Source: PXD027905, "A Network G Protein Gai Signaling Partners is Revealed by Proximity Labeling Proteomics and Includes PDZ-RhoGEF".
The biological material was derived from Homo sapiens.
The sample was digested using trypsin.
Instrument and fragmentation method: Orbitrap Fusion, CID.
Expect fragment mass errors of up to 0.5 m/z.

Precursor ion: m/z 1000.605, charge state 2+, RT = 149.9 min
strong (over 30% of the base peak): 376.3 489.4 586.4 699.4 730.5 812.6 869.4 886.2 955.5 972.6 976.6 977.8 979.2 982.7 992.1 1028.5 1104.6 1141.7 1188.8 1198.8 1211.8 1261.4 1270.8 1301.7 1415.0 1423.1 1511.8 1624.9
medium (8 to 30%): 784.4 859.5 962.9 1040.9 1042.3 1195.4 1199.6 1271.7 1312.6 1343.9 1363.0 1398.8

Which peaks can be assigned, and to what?
376.3 y1+; 489.4 y2+; 730.5 y4+; 859.5 y5+; 972.6 y6+; 1188.8 y8+; 1301.7 y9+; 1415.0 y10+; 586.4 b3+; 699.4 b4+; 812.6 b5+; 1028.5 b7+; 1141.7 b8+; 1270.8 b9+; 1398.8 b10+; 1511.8 b11+; 1624.9 b12+; 784.4 a5+; 992.1 precursor-H2O++; 1271.7 b9+ 13C

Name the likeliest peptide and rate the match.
{"[TMT6plex]-NLELLSEIEQLIK[TMT6plex]": 0.99}